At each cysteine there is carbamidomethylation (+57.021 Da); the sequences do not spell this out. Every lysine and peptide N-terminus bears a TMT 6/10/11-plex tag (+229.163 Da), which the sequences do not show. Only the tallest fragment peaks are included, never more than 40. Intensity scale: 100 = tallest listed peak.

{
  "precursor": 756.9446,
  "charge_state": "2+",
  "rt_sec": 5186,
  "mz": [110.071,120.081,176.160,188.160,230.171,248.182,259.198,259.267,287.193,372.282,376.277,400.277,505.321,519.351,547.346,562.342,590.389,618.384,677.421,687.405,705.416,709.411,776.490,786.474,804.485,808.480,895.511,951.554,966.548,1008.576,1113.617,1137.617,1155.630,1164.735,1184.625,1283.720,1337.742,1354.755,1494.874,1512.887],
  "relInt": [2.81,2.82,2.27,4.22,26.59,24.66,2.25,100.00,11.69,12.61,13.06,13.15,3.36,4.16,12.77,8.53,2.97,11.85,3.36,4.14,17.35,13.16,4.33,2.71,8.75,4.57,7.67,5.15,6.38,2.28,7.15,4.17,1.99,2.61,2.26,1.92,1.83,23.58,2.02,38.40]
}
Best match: GIFASVFGEK
Certainty: 99%
Could also be: nothing close
Modifications: only the fixed ones
Calculated monoisotopic mass: 1511.8754 Da
Error: -0.5 ppm
Intensity explained: 60%
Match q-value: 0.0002
Source protein: Galactokinase (galK, P39574)
Organism: Bacillus subtilis
Measured neutral mass: 1511.875 Da
Stretches of unproven order: none
What each peak is: y1 at 376.277, y2 at 505.321, y3 at 562.342, y4 at 709.411, y5 at 808.480, y6 at 895.511, y7 at 966.548, y8 at 1113.617, b1 at 287.193, b2 at 400.277, b3 at 547.346, b4 at 618.384, b5 at 705.416, b6 at 804.485, b7 at 951.554, b8 at 1008.576, b9 at 1137.617, b5-18 at 687.405, b6-18 at 786.474, a1 at 259.198, a2 at 372.282, a3 at 519.351, a4 at 590.389, a5 at 677.421, a6 at 776.490, p at 1512.887, imm. F at 120.081, cleaved tag at 230.171

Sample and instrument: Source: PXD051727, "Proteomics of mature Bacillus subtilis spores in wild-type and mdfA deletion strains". The sample was taken from Bacillus subtilis PY79. Recorded for this sample: strain: PY79; material: mature spores; extract: high pH reversed-phase peptide fraction; fraction: 8. The digestion used trypsin. Acquisition was done on Orbitrap Fusion.